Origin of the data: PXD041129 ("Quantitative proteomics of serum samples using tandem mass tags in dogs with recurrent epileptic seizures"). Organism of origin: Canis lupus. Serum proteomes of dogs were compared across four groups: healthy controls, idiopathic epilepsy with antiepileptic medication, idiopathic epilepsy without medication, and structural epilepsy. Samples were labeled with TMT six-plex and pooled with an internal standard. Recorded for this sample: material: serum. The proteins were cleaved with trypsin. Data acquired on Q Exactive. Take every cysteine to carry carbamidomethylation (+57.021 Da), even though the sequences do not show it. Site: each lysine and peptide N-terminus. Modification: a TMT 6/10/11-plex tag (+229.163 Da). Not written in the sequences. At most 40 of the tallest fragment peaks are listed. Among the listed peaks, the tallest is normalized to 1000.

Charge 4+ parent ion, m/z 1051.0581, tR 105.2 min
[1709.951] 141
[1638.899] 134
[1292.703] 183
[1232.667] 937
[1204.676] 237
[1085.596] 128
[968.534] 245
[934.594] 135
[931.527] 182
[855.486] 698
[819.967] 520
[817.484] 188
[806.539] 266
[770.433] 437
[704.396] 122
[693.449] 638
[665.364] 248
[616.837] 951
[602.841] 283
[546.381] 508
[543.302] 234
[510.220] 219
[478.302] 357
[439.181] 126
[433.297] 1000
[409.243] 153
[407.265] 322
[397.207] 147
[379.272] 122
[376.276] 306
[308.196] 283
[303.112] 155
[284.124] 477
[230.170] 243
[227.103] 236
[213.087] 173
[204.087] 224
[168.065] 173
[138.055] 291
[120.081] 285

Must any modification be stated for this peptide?
The answer is no.

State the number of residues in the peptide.
The peptide has 32 residues.

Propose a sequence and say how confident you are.
KDDNPGFPPLVAPEPDALCAAFQDNEQLFLGK
Probability correct: 99%

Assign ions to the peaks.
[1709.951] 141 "b12"
[1638.899] 134 "?"
[1292.703] 183 "y9"
[1232.667] 937 "b7"
[1204.676] 237 "a7"
[1085.596] 128 "b6"
[968.534] 245 "b14++"
[934.594] 135 "y6"
[931.527] 182 "b4"
[855.486] 698 "b12++"
[819.967] 520 "b11++"
[817.484] 188 "b3"
[806.539] 266 "y5"
[770.433] 437 "b10++"
[704.396] 122 "?"
[693.449] 638 "y4"
[665.364] 248 "b8++"
[616.837] 951 "b7++"
[602.841] 283 "?"
[546.381] 508 "y3"
[543.302] 234 "b6++"
[510.220] 219 "internal PEPDA"
[478.302] 357 "internal PPLVA"
[439.181] 126 "internal PEPD"
[433.297] 1000 "y2"
[409.243] 153 "b3++"
[407.265] 322 "internal PPLV"
[397.207] 147 "internal VAPE"
[379.272] 122 "?"
[376.276] 306 "y1"
[308.196] 283 "internal PPL"
[303.112] 155 "internal CAA"
[284.124] 477 "internal PDA"
[230.170] 243 "tag ion"
[227.103] 236 "internal PE"
[213.087] 173 "internal PD"
[204.087] 224 "?"
[168.065] 173 "?"
[138.055] 291 "?"
[120.081] 285 "immonium F"

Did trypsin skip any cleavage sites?
Cleavage was missed after K1, for a total of 1.